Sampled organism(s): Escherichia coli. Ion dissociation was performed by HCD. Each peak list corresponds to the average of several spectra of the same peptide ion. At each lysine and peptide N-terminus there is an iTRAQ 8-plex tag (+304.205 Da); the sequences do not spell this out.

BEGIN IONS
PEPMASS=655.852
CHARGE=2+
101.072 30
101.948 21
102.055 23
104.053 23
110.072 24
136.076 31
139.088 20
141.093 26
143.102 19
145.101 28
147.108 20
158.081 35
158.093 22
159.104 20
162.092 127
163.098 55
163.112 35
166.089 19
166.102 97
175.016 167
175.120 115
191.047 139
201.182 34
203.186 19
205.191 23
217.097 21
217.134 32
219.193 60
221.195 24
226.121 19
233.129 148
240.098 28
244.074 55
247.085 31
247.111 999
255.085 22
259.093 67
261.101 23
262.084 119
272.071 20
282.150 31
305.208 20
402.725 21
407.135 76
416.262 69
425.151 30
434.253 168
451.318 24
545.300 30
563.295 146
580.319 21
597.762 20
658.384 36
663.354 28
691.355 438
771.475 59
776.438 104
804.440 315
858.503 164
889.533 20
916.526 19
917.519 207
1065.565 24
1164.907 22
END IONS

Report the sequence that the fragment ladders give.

At charge 2+, a precursor m/z of 655.852 gives a neutral mass of 1309.689 Da.

b series (read from the N-terminus; start 1.007, a proton):
b1 434.253: +433.246 = E with the terminal +304.21
b2 563.295: +129.042 = E
b3 691.355: +128.060 = Q
b4 804.440: +113.085 = L/I
b5 917.519: +113.079 = L/I
Subtract the last b ion from the whole peptide (MH+, less water): 375.17 = a stretch that the mass alone does not identify

These singly charged ions give only part of the sequence: EEQLL<gap 375.17>. L = Leu or Ile.

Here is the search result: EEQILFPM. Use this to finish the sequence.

Gap 375.17 -> FPM (375.162)
Total: 1309.689 Da calculated, 1309.689 Da from the precursor.

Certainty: secure, 99%
Ions assigned: 247.111 = y2 | 691.355 = b3 | 804.440 = b4 | 917.519 = b5 | 434.253 = b1 | 563.295 = b2 | 776.438 = a4 | 101.072 = immonium Q | 663.354 = a3 | 102.055 = immonium E | 104.053 = immonium M | 889.533 = a5 | 305.208 = whole tag